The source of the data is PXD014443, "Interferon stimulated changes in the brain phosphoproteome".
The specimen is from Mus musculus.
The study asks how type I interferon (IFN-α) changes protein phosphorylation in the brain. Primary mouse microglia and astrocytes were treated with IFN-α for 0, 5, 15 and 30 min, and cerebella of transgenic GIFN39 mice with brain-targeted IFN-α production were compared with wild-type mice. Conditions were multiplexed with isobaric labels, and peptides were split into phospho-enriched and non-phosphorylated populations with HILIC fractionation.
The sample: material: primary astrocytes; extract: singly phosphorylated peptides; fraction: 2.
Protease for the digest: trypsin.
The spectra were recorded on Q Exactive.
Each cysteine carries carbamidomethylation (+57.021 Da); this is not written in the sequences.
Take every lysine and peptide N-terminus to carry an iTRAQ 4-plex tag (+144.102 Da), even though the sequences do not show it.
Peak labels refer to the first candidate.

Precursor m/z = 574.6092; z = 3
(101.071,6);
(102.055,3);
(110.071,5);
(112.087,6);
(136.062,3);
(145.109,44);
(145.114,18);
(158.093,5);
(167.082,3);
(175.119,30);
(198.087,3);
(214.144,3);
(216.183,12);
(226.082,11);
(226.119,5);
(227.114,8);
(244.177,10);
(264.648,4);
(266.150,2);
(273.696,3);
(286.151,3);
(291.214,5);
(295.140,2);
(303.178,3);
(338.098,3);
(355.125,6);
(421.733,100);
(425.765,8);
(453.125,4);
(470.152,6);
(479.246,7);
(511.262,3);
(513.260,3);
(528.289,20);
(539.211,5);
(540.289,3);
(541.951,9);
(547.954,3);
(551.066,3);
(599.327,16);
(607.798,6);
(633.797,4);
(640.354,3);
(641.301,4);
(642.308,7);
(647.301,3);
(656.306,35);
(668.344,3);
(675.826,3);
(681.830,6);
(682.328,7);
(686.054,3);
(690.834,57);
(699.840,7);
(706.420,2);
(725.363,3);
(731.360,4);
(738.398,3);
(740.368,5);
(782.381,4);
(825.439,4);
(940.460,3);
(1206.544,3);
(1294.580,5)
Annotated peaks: 175.119: y1 +R, 303.178: y2 +Q, 528.289: y4 +PQ, 264.648: y4++, 599.327: y5 +A, 421.733: y7++ +SR, 479.246: y8++ +D, 607.798: y10++ +QE, 244.177: b1 +V, 158.093: y1-NH3, 286.151: y2-NH3, 511.262: y4-NH3, 738.398: y6-NH3, 825.439: y7-NH3, 940.460: y8-NH3, 642.308: y11-H3PO4++, 690.834: y12-H3PO4++, 782.381: b6-H3PO4, 513.260: b8-H3PO4++, 725.363: b12-H3PO4++, 216.183: a1, 541.951: parent-H3PO4+++, 226.119: int. PQ, 101.071: imm(Q), 102.055: imm(E), 112.087: imm(R-NH3), 145.109: cleaved tag
Candidate peptides:
* VPS(+79.97)QEDSRAPQQR - confident
Molecular formula: C64[13C]3H113N23[15N]O27P; Precursor mass error: +2.4 ppm; Intensity explained: 65%; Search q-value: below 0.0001; Taxon: Mus musculus; Measured neutral mass: 1720.806 Da; Stretches of unproven order: P2-S3, Q4-E5, S7-R8, P10-Q11